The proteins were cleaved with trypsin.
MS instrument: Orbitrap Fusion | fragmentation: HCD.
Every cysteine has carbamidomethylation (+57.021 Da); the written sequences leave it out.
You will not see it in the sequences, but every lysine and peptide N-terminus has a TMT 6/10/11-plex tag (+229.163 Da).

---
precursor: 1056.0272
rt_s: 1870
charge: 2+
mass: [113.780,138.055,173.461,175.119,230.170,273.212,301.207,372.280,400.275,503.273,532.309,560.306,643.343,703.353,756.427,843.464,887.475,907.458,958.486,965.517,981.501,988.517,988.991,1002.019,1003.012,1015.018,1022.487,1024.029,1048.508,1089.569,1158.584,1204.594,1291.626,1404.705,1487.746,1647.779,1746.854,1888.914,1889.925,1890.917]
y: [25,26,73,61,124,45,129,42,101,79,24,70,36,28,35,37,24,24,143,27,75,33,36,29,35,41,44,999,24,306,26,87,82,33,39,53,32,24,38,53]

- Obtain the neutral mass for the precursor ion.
  A neutral mass of 2110.040 Da follows from (m/z − 1.00728) × 2.

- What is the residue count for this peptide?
  A total of 17 residues.

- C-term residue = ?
  R, arginine.

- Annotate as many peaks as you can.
  y1 = 175.119; y4 = 503.273; y6 = 703.353; y8 = 887.475; y9 = 988.517; y10 = 1089.569; y11 = 1204.594; y12 = 1291.626; y13 = 1404.705; b1 = 301.207; b2 = 400.275; b3 = 560.306; b6 = 907.458; b7 = 1022.487; y14-CH4SO = 1487.746; y15-CH4SO = 1647.779; y16-CH4SO = 1746.854; b4-CH4SO = 643.343; b5-CH4SO = 756.427; b6-CH4SO = 843.464; b7-CH4SO = 958.486; a1 = 273.212; a2 = 372.280; a3 = 532.309; prec-CH4SO++ = 1024.029; tag ion = 230.170

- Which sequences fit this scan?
  AVCM(+15.99)LSN(+0.98)TTAIAEAWAR - 99%